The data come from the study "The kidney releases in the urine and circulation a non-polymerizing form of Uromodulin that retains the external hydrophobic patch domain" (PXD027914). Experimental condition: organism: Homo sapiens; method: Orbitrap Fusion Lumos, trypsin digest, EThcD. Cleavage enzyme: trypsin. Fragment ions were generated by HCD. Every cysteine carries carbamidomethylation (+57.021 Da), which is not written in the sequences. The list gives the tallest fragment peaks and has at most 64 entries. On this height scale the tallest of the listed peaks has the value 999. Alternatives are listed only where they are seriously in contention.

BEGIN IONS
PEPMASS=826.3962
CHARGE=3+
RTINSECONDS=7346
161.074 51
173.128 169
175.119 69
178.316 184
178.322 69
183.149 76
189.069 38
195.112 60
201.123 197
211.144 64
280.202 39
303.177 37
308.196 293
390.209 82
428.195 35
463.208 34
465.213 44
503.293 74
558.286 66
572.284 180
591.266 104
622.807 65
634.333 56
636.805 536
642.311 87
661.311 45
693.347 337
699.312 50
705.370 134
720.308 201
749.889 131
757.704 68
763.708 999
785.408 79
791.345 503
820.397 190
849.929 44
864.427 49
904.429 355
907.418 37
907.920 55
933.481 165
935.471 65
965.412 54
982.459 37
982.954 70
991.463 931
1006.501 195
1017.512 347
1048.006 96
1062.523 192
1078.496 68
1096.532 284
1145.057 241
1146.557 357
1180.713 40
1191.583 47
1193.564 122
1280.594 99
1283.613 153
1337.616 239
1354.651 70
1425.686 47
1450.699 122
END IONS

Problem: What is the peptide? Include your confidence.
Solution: GMPPIPAMQEAAHELIAEQCQR
Confidence: 99%

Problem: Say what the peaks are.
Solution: a2 at 161.074, y1 at 175.119, internal PI-CO at 183.149, b2 at 189.069, internal PP at 195.112, internal PI at 211.144, y2 at 303.177, internal PPI at 308.196, internal PAMQ at 428.195, y3 at 463.208, y4 at 591.266, y10++ at 642.311, y5 at 720.308, y20+++ at 763.708, y6 at 791.345, precursor-H2O+++ at 820.397, y7 at 904.429, y15++ at 907.418, y15++ 13C at 907.920, y17-H2O++ at 982.459, y17-NH3++ at 982.954, y17++ at 991.463, y8 at 1017.512, y18++ at 1048.006, y19++ at 1096.532, y20++ at 1145.057, y9 at 1146.557, y10 at 1283.613, y11-NH3 at 1337.616, y11 at 1354.651, y12 at 1425.686